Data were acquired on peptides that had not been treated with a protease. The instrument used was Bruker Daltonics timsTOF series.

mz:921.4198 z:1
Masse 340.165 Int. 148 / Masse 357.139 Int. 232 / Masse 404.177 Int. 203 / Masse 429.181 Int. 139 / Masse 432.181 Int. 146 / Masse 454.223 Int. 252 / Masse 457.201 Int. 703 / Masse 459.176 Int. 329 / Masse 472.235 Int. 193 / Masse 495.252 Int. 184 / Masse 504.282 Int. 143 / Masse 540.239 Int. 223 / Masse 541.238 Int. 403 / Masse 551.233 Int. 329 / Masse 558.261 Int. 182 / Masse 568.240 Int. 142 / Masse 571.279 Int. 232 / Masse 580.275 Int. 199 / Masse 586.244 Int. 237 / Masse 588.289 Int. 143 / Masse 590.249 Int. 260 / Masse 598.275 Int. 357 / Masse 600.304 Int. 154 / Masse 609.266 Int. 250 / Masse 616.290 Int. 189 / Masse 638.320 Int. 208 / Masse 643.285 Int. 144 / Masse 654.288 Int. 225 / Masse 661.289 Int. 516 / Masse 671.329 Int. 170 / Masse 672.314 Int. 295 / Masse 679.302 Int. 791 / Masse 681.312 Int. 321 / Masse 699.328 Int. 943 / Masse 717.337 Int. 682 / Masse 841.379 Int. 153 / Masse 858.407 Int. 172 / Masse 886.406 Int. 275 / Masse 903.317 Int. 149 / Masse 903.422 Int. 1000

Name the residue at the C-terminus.
W = tryptophan.

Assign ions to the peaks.
* 432.181 = y4-H2O
* 454.223 = b5-H2O
* 472.235 = b5
* 588.289 = a7
* 590.249 = y6-H2O
* 598.275 = b7-H2O
* 616.290 = b7
* 661.289 = y7-H2O
* 679.302 = y7
* 699.328 = b8-H2O
* 717.337 = b8
* 903.422 = prec-H2O

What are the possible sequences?
LEAGTSGTW
Match confidence: very strong, 99%

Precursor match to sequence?
The deviation from the calculated m/z of 921.4312 is -12.4 ppm.